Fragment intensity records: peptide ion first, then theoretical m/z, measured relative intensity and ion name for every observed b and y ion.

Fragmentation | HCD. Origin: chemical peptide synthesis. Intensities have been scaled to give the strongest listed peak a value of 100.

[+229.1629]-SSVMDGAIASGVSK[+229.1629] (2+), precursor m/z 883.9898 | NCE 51
317.202 75 b1
404.234 100 b2
463.308 14 y2
503.303 36 b3
562.376 1 y3
619.398 2 y4
634.343 12 b4
706.430 2 y5
749.370 37 b5
806.392 24 b6
877.429 9 b7
990.513 1 b8

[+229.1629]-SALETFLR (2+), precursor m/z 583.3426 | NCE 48
175.119 100 y1
288.203 10 y2
317.202 27 b1
388.239 44 b2
435.271 5 y3
501.323 32 b3
536.319 14 y4
630.366 41 b4
665.362 2 y5
731.414 17 b5
778.446 2 y6
849.483 3 y7
878.482 2 b6

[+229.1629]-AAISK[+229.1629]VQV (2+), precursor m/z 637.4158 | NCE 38
118.086 1 y1
246.145 5 y2
301.207 66 b1
372.244 77 b2
465.313 70 b5^2+
485.328 53 b3
514.847 86 b6^2+
572.361 24 b4
578.876 100 b7^2+
702.471 12 y4
789.503 48 y5
902.587 21 y6
929.618 3 b5
973.624 32 y7

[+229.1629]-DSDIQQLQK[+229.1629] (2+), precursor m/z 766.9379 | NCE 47
345.197 26 b1
376.276 16 y1
432.229 10 b2
504.334 8 y2
547.256 100 b3
617.418 4 y3
660.340 13 b4
745.477 1 y4
788.399 13 b5
916.457 4 b6

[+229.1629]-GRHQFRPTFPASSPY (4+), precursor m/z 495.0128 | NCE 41
182.081 8 y1
222.150 8 b2^2+
279.134 100 y2
287.192 2 b1
290.679 4 b3^2+
337.865 3 b6^3+
354.709 3 b4^2+
366.166 2 y3
370.216 1 b7^3+
403.898 9 b8^3+
428.243 3 b5^2+
443.293 7 b2
452.921 25 b9^3+
485.272 69 b10^3+
506.294 5 b6^2+
508.951 39 b11^3+
537.962 18 b12^3+
554.820 2 b7^2+
566.972 4 b13^3+
580.352 3 b3
605.344 6 b8^2+
678.878 14 b9^2+
727.404 8 b10^2+
762.923 11 b11^2+
855.479 3 b5

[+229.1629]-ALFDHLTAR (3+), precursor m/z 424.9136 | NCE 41
175.119 81 y1
246.156 16 y2
299.177 8 y5^2+
301.207 94 b1
347.204 62 y3
407.226 7 b5^2+
414.291 84 b2
460.288 67 y4
561.360 28 b3
597.347 19 y5
676.387 100 b4
712.374 6 y6
813.446 2 b5
859.442 3 y7

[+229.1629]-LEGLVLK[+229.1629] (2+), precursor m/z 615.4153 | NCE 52
343.254 55 b1
376.276 52 y1
472.297 57 b2
489.360 33 y2
529.318 100 b3
588.428 12 y3
642.402 51 b4
701.512 2 y4
741.471 11 b5
758.534 3 y5
854.555 2 b6
887.576 3 y6

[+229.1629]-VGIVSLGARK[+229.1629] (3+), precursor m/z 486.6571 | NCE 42
302.211 5 y3^2+
329.239 35 b1
376.276 64 y1
386.260 60 b2
387.263 17 y5^2+
430.779 6 y6^2+
480.314 8 y7^2+
499.344 100 b3
536.856 6 y8^2+
541.848 12 b9^2+
565.366 53 y9^2+
598.413 54 b4
660.435 6 y4
685.445 54 b5
798.529 4 b6
855.550 9 b7
860.552 17 y6
959.620 16 y7
1129.725 16 y9

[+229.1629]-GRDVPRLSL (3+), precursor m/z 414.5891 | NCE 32
132.102 29 y1
219.134 27 y2
222.150 23 b2^2+
279.664 100 b3^2+
287.192 6 b1
293.190 6 y5^2+
329.198 25 b4^2+
455.775 6 b6^2+
478.288 6 y8^2+
585.372 75 y5
684.440 40 y6
799.467 5 y7

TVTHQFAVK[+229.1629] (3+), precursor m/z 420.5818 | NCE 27
201.123 12 b2
238.176 5 y2^2+
284.148 3 b5^2+
357.682 3 b6^2+
376.276 100 y1
475.344 50 y2
479.787 7 y6^2+
530.311 31 y7^2+
546.381 21 y3
567.289 11 b5
579.845 5 y8^2+
693.450 14 y4
714.357 8 b6
785.394 9 b7
821.508 13 y5

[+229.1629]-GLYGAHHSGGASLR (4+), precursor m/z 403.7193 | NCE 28
175.119 14 y1
287.192 28 b1
288.203 11 y2
350.513 8 y11^3+
375.235 29 y3
392.707 11 y8^2+
400.276 100 b2
446.272 6 y4
461.236 28 y9^2+
483.261 9 b7^2+
496.755 7 y10^2+
503.294 15 y5
525.265 52 y11^2+
526.777 6 b8^2+
555.288 8 b9^2+
560.315 16 y6
563.339 9 b3
583.799 25 b10^2+
606.797 6 y12^2+
620.361 15 b4
647.347 29 y7
691.398 8 b5
784.406 20 y8
828.457 9 b6

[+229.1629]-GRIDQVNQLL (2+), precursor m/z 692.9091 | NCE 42
132.102 10 y1
245.186 6 y2
400.235 46 b5^2+
443.293 10 b2
449.769 19 b6^2+
506.790 100 b7^2+
570.820 73 b8^2+
671.404 56 b4
799.462 22 b5
898.531 10 b6
1012.574 38 b7
1140.632 8 b8